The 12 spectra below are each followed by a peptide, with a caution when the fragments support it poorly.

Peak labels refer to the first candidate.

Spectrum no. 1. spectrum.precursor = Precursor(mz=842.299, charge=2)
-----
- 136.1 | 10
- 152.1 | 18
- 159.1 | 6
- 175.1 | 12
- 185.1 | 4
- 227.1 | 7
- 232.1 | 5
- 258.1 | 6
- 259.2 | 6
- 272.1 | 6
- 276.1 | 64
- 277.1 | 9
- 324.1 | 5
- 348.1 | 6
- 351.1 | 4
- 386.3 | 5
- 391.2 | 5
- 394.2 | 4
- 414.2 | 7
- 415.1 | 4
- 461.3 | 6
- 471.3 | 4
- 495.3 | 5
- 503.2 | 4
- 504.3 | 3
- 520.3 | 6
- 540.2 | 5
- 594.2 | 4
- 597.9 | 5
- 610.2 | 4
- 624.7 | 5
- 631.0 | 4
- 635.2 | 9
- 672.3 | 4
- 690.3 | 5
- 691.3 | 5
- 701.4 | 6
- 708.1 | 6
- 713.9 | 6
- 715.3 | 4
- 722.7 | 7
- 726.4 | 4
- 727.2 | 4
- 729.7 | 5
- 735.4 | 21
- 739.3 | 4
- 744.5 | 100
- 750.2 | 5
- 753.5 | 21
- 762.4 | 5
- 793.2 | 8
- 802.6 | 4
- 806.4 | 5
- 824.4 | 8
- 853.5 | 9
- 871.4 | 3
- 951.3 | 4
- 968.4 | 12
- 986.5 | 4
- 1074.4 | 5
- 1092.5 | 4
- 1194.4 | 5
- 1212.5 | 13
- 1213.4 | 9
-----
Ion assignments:
175.1 → y1
276.1 → y2
391.2 → y3
520.3 → y4
635.2 → y5
750.2 → y6
159.1 → b2
414.2 → b4
471.3 → b5
259.2 → y2-NH3
503.2 → y4-NH3
540.2 → b6-H3PO4
951.3 → b9-H3PO4
386.3 → a4
610.2 → a6
793.2 → precursor-H3PO4++
Candidate: ASVRGS(ph)S(ph)EDDEDTR (95%)
PTMs: phosphorylation on S6 and phosphorylation on S7 | Matched intensity: 27% | Organism: Mus musculus

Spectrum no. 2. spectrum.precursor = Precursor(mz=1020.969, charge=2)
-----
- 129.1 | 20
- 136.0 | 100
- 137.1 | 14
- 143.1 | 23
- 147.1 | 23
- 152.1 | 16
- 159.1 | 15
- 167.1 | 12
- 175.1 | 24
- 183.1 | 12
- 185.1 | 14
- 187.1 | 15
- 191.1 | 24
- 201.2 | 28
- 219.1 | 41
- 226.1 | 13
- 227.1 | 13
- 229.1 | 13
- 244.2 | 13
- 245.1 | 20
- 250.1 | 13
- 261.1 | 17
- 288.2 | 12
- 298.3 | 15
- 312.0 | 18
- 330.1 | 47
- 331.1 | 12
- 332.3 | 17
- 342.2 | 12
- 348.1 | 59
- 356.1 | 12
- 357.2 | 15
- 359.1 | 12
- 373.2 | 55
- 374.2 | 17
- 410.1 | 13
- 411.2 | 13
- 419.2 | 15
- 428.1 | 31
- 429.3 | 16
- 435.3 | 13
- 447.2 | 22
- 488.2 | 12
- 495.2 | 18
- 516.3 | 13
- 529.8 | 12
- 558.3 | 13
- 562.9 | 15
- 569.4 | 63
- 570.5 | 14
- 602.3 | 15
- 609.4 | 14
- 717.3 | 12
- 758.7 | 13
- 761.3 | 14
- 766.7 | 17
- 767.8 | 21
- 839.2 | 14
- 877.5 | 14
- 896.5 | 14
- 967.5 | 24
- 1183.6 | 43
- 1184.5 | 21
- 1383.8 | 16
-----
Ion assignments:
175.1 → y1
373.2 → y3
569.4 → y5
219.1 → b2
348.1 → b3
447.2 → b4
896.5 → y10-H3PO4
967.5 → y11-H3PO4
1183.6 → y13-H3PO4
201.2 → b2-H2O
330.1 → b3-H2O
191.1 → a2
419.2 → a4
374.2 → y3 iso1
570.5 → y5 iso1
1184.5 → y13-H3PO4 iso1
Candidate: SMEVLSITDAGSGGS(ph)PVPTR (90%); else SMEVLSITDAGS(ph)GGSPVPTR (10%)
PTMs: phosphorylation on S15 | Matched intensity: 39% | Organism: Mus musculus

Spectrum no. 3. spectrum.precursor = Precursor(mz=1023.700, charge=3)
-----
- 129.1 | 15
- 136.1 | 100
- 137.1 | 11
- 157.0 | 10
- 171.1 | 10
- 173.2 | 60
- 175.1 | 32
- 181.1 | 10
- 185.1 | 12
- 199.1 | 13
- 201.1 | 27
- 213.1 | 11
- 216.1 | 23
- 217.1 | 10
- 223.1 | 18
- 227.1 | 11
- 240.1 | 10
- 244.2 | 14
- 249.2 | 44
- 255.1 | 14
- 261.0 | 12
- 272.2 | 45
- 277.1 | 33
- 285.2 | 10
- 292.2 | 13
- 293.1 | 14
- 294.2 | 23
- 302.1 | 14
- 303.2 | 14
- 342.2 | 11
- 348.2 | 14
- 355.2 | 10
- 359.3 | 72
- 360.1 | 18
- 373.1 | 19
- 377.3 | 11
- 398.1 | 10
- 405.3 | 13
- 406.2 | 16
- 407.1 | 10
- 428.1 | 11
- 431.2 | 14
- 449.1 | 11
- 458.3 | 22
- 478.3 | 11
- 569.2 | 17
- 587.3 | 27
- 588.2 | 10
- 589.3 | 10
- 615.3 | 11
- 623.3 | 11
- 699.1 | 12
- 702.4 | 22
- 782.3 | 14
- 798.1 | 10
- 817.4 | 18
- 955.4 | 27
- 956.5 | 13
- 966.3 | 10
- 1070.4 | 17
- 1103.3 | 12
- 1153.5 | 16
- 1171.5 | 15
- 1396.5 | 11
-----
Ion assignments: none
Candidate: no peptide assigned

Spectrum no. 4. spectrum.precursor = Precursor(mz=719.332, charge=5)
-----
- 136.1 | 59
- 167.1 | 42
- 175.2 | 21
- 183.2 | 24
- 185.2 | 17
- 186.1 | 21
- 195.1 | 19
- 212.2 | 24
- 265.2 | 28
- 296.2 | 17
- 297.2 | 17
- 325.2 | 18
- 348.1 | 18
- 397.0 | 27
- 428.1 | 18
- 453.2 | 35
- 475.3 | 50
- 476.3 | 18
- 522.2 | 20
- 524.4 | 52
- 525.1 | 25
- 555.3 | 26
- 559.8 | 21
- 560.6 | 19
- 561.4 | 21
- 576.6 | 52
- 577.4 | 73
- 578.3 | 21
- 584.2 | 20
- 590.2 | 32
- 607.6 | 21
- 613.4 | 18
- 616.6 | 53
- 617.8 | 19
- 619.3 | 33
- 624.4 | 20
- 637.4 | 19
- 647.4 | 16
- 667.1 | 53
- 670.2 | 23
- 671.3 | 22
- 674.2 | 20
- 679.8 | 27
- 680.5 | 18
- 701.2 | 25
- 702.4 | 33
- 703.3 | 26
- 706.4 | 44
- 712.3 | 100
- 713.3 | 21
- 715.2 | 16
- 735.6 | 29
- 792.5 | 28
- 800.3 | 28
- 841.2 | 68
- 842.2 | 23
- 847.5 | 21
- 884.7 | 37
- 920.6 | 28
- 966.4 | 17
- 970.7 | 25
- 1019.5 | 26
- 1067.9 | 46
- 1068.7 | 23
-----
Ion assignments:
175.2 → y1
624.4 → y5
792.5 → y7
397.0 → y7++
524.4 → y10++
559.8 → y11++
616.6 → y12++
667.1 → y13++
841.2 → y16++
884.7 → y17++
970.7 → y19++
1019.5 → y20++
348.1 → b3-H3PO4
525.1 → b4-H2O
800.3 → b7-H3PO4
428.1 → b3-H2O or y3
590.2 → y17+++ or b10++
735.6 → y14++ or y21+++
Candidate: T(ph)PS(ph)PPEEPSPLPS(ph)PTASPNHTLAPASPAPVRPR (45%); else T(ph)PS(ph)PPEEPS(ph)PLPSPTASPNHTLAPASPAPVRPR (25%); else TPS(ph)PPEEPS(ph)PLPS(ph)PTASPNHTLAPASPAPVRPR (10%); else T(ph)PSPPEEPS(ph)PLPS(ph)PTASPNHTLAPASPAPVRPR (10%)
Organism: Mus musculus

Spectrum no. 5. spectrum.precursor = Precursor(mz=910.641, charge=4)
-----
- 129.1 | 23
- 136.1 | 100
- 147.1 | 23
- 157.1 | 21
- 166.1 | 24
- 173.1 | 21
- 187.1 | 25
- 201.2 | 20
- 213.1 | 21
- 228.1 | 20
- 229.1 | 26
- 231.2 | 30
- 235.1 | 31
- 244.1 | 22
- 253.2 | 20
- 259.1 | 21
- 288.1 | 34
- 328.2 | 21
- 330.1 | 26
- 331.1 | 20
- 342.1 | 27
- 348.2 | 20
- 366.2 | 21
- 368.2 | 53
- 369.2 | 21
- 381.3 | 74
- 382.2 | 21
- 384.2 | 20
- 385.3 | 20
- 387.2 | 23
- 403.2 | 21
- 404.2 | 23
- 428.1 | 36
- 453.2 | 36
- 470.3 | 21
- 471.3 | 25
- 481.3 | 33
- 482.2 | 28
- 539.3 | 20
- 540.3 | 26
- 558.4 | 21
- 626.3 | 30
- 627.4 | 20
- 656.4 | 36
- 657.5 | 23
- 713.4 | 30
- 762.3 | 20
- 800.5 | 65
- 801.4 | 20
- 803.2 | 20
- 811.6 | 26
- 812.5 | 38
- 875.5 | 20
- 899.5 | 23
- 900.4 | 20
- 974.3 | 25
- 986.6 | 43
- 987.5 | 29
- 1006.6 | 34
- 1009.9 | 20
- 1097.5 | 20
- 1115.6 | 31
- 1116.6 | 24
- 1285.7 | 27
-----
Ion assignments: none
Candidate: unassigned

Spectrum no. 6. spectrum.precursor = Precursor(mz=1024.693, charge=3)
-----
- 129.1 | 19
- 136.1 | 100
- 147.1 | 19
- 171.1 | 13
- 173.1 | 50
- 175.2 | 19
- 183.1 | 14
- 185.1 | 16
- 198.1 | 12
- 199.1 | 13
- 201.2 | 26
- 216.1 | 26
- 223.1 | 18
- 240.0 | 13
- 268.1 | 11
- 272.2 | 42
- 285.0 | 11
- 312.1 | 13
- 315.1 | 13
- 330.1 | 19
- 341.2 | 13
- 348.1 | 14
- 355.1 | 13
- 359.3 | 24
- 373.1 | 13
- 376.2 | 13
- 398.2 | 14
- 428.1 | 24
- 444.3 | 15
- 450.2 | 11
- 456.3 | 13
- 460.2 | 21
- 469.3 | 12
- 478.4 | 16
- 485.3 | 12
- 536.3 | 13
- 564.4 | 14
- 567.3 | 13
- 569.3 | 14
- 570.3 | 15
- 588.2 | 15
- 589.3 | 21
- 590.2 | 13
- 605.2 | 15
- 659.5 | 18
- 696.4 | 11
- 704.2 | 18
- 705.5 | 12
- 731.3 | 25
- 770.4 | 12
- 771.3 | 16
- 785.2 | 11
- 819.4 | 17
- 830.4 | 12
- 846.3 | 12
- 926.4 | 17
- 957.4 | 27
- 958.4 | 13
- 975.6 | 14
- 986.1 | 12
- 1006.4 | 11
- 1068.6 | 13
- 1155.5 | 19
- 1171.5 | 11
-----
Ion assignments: none
Candidate: unidentified

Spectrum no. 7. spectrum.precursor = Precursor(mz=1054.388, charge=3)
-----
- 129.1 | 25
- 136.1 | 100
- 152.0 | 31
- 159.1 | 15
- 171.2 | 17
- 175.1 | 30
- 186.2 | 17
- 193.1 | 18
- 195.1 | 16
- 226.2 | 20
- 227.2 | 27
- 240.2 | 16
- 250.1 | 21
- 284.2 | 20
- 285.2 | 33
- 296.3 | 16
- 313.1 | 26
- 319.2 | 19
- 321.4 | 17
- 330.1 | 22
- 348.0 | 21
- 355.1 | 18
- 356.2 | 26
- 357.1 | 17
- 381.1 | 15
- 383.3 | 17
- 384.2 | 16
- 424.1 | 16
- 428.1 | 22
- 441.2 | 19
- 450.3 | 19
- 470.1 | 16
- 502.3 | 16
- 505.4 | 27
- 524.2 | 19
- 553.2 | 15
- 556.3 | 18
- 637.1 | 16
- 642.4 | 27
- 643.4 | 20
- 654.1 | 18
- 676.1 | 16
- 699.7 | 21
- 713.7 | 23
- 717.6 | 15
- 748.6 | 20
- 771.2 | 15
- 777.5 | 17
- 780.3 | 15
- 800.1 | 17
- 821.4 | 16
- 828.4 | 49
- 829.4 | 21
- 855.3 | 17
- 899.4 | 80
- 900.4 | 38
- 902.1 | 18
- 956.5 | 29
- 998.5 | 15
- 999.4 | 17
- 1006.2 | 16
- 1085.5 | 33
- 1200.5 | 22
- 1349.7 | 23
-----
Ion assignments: none
Candidate: no reliable match

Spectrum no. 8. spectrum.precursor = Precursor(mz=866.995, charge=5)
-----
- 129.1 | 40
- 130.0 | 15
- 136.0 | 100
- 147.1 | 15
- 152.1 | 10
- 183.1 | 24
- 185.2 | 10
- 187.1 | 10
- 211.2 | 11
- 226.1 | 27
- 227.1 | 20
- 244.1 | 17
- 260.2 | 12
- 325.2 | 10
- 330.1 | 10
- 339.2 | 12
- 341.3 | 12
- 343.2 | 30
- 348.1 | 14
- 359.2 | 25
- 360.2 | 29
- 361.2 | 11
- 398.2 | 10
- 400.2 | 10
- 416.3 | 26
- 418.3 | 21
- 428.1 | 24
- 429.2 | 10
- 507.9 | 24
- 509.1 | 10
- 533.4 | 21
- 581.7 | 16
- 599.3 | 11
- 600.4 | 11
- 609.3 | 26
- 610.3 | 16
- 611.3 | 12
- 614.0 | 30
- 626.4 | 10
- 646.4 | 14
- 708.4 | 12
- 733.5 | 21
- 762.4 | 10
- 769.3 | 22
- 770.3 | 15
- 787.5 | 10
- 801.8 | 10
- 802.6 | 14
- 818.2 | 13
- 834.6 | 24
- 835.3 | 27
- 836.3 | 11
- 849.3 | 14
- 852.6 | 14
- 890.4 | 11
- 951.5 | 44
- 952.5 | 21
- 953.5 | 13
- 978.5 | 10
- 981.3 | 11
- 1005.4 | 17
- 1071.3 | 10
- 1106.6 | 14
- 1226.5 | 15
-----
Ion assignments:
147.1 → y1
260.2 → y2
361.2 → y3
418.3 → y4
533.4 → y5
646.4 → y6
733.5 → y7
834.6 → y8
1106.6 → y11
244.1 → b2
343.2 → b3
951.5 → b9
978.5 → b18++
129.1 → y1-H2O
226.1 → b2-H2O
325.2 → b3-H2O
136.0 → Y immonium
952.5 → b9 iso1
Candidate: KDVPLGPEDPKEEDGSFDYS(ph)DEDNKPLQGSQTSLDGTIK (45%); else KDVPLGPEDPKEEDGSFDYSDEDNKPLQGS(ph)QTSLDGTIK (20%); else KDVPLGPEDPKEEDGSFDY(ph)SDEDNKPLQGSQTSLDGTIK (10%); else KDVPLGPEDPKEEDGS(ph)FDYSDEDNKPLQGSQTSLDGTIK (10%)
Organism: Mus musculus

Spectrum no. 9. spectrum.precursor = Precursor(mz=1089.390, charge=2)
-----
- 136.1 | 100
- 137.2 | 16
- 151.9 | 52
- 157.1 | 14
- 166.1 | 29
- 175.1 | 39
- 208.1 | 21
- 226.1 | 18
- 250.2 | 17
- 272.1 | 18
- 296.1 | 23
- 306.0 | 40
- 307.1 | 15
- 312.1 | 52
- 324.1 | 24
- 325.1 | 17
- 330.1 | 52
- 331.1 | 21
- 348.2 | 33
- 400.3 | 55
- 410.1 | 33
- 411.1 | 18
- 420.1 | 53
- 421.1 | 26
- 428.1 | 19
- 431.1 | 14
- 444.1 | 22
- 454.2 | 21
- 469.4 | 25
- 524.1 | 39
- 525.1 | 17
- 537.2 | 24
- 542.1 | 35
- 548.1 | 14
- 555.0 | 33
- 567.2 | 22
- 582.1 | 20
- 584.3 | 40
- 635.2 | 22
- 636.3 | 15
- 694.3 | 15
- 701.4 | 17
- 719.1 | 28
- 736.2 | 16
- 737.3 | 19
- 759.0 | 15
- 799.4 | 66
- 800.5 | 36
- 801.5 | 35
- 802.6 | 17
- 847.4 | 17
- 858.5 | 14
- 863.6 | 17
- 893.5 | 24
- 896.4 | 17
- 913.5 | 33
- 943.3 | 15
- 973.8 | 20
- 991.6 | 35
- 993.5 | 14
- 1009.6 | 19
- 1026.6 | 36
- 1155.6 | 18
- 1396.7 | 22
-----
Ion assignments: none
Candidate: unknown

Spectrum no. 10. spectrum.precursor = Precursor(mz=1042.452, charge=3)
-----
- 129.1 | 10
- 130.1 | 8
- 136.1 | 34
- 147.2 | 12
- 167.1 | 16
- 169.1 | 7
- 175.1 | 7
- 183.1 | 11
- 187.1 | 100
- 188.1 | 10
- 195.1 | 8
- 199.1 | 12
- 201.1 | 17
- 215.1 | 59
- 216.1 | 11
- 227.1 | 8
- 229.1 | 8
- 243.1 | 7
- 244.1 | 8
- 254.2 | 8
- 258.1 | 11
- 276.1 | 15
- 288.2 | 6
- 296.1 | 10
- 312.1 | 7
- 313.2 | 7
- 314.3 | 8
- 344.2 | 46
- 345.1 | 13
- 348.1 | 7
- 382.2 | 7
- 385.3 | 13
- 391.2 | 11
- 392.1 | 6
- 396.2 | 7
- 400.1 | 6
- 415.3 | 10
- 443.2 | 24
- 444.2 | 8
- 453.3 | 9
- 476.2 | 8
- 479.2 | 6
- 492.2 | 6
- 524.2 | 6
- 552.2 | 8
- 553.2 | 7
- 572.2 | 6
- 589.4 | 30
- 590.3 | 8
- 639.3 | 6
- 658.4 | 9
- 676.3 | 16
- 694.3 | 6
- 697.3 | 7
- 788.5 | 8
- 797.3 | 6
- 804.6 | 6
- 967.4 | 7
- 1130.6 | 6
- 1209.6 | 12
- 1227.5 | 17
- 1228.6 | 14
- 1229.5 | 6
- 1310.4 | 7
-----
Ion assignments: none
Candidate: not identified

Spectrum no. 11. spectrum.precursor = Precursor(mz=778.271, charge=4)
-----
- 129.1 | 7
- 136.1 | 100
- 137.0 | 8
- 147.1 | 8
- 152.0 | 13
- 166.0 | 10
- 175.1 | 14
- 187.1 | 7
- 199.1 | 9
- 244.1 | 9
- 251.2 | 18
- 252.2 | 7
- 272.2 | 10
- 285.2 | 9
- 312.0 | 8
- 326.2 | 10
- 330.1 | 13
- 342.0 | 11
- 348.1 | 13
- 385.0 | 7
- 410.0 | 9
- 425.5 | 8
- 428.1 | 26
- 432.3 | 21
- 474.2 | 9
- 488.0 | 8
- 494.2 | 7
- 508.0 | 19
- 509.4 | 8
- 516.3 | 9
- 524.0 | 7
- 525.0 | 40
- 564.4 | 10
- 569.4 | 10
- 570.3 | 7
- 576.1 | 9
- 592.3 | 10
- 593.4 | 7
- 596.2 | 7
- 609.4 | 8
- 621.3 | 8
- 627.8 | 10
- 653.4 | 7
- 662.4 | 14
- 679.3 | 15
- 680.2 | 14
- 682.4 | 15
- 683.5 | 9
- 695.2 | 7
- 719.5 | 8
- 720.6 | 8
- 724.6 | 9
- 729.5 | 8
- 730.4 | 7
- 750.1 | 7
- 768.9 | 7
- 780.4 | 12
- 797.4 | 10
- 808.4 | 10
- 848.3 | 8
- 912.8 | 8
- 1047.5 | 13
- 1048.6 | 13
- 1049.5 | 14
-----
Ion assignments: none
Candidate: none found

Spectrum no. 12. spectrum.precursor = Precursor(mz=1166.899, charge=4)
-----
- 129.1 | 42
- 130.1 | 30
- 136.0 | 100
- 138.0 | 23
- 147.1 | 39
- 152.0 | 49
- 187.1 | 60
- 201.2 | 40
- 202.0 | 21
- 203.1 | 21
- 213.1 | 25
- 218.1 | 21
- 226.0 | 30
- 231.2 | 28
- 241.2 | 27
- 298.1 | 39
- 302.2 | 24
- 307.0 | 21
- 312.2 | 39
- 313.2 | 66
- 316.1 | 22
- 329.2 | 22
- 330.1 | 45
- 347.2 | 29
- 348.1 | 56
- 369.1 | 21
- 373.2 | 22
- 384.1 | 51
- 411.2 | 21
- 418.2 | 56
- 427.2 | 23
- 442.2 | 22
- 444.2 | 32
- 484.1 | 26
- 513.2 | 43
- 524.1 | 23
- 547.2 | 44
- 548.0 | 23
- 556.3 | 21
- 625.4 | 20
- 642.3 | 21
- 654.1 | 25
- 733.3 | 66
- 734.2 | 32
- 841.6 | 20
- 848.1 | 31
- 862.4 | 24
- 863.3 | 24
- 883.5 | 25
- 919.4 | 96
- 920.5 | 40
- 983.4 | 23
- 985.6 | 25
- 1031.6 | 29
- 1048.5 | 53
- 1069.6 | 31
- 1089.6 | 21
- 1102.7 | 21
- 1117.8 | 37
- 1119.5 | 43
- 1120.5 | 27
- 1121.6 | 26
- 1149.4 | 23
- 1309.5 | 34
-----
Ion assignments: none
Candidate: unidentified

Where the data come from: The biological source of the sample is Mus musculus. Instrument = Orbitrap Fusion Lumos. Fragments were measured at unit resolution, so match them within 0.5 m/z.